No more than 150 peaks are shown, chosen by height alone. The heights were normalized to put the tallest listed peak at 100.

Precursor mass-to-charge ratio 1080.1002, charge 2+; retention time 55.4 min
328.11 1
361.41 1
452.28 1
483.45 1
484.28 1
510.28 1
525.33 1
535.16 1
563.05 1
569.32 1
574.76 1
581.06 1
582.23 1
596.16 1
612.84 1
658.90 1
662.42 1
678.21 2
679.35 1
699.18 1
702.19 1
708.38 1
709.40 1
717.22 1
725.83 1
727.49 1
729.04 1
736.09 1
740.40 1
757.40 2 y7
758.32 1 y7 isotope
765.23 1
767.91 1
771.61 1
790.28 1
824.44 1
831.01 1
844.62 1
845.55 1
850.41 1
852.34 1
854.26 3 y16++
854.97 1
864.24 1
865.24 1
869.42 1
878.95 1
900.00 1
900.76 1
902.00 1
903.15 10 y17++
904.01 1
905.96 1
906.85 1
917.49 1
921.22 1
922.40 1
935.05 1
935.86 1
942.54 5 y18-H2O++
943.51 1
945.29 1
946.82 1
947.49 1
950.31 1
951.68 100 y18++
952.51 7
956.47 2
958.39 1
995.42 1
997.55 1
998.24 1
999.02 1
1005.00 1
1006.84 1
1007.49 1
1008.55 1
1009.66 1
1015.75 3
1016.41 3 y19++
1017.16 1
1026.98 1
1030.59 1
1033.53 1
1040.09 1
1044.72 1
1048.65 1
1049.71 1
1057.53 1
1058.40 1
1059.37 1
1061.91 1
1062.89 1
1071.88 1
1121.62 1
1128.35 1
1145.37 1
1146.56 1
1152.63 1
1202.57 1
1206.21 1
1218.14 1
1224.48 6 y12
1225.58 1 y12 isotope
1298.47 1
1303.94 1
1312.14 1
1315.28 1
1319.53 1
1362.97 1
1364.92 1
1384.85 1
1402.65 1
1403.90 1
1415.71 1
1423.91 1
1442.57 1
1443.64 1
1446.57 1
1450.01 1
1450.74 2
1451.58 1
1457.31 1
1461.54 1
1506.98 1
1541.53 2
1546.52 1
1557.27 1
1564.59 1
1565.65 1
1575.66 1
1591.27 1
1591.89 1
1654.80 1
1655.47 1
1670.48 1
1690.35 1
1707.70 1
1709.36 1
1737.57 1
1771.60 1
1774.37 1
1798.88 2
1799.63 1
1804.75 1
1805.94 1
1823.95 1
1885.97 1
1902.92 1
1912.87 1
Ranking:
1) KEPPPC[Carbamidomethyl]PEPGILSPSIVLTK - 0.99
Modifications: carbamidomethylation on C6 | Calculated mass: 2158.1708 Da | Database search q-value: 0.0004 | From protein: Phosphatidylinositol 3,4,5-trisphosphate 5-phosphatase 1 (INPP5D, Q92835) | Position in protein: 1045-1064 | Order taken from the database: P5-E8, P9-S13, P14-K20

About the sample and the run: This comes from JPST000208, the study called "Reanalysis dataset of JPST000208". Organism: Homo sapiens. Recorded for this sample: material: cultured cells; health: colorectal cancer; mixed cell lines: SW480 (non-metastatic) and SW620 (metastatic). Peptides were produced with trypsin as the protease. The experiment used LTQ Orbitrap Velos as its mass spectrometer. Low-resolution MS/MS; allow 0.5 m/z on fragment masses.